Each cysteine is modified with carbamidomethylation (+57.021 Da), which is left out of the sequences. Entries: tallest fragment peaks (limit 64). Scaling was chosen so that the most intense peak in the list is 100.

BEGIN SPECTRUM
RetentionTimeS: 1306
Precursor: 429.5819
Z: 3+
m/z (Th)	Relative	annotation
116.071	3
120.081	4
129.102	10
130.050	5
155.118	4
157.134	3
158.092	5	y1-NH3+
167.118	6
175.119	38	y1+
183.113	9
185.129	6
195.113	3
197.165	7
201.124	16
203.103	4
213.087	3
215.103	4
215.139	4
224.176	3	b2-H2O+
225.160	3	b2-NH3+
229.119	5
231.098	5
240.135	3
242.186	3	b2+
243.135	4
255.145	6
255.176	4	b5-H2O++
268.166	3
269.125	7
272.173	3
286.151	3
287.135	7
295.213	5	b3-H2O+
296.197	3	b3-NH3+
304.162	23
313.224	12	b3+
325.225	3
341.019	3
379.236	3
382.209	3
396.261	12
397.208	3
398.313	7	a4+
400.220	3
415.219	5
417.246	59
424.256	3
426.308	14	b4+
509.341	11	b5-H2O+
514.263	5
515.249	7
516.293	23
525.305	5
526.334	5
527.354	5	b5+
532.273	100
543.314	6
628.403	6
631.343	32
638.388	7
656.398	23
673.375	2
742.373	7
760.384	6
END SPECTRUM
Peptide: LKALTSELANAR
Estimated confidence: 0.60
Also possible: LKALTESLANAR, 0.30
Neutral mass: 1285.724 Da

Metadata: Cleavage enzyme: trypsin. Fragmentation by HCD; spectra measured on LTQ Orbitrap Velos.